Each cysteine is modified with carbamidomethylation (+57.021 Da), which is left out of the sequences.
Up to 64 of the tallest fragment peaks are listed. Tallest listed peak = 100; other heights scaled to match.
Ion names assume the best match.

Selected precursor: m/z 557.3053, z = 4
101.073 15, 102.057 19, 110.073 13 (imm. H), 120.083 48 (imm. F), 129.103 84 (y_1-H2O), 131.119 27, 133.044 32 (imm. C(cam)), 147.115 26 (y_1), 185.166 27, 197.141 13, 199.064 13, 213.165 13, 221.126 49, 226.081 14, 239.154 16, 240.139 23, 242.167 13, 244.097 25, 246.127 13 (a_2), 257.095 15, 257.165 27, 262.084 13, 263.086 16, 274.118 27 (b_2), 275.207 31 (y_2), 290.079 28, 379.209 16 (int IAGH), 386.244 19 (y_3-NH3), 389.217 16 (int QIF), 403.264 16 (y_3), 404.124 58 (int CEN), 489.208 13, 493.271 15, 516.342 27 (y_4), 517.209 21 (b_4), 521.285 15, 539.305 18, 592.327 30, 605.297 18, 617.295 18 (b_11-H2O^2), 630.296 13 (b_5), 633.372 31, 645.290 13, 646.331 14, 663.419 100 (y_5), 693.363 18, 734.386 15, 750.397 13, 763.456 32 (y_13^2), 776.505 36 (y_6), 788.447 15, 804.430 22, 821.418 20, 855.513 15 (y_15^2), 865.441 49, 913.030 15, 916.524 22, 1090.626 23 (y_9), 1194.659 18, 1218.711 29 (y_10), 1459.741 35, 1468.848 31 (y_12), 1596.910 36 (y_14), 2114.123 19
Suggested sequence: LCENIAGHLKDAQIFIQKK
Est. probability: 50%
Could also be: LCENIAGHLKDAQLFIQKK [50%]

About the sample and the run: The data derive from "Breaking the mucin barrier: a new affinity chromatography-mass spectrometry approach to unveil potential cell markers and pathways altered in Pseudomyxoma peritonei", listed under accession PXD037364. The study covers Homo sapiens and Trypanosoma cruzi cruzi. The study develops an affinity chromatography protocol to deplete glycoproteins, albumin and immunoglobulins from mucinous pseudomyxoma peritonei tumours so that their proteome can be measured. Soft and hard mucin samples from low- and high-grade tumours were compared with control appendix and normal colon tissue by SWATH label-free quantification. The proteins underwent trypsin digestion. MS instrument: TripleTOF 6600.